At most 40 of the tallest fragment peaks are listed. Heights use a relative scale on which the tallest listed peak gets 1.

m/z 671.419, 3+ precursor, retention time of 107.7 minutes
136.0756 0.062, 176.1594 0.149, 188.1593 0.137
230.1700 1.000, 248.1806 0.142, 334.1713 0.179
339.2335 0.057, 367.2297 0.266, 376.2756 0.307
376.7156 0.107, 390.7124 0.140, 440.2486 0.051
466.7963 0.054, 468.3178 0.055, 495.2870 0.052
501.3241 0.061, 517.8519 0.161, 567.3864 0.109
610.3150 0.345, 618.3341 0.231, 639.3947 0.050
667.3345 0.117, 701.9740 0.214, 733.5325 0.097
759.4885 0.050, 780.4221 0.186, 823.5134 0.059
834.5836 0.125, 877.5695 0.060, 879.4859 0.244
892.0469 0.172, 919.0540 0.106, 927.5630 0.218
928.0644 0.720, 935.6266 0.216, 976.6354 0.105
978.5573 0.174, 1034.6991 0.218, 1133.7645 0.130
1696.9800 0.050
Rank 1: [TMT6plex]-HQDGLVVVTTK[TMT6plex]K[TMT6plex] (99%)
Calculated monoisotopic mass: 2011.2398 Da
Backbone bonds with an ion: 11 of 11
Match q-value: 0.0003
Organism: Homo sapiens
Observed mass: 2011.235 Da
Order not fixed by the main ion series: none
Peak assignments: 230.1700 whole tag, 610.3150 b3, 376.2756 y1, 367.2297 b1, 879.4859 b6, 1034.6991 y5, 935.6266 y4, 701.9740 y9++, 780.4221 b5, 334.1713 b4++, 978.5573 b7, 517.8519 y5++, 390.7124 b5++, 1133.7645 y6, 834.5836 y3, 667.3345 b4, 567.3864 y6++, 733.5325 y2, 823.5134 y11++, 339.2335 a1, 468.3178 y4++, 495.2870 b2, 440.2486 b6++, 759.4885 y10++

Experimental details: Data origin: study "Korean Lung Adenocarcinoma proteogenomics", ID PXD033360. Origin (species): Homo sapiens. Recorded for this sample: material: lung tissue; clinical group: never-smoker lung adenocarcinoma without EGFR or ALK alteration; extract: tryptic peptides, high-pH reversed-phase fraction, global proteome; fraction: 12. The proteins had been digested by trypsin. Instrument used: Q Exactive. Fragmentation used: HCD.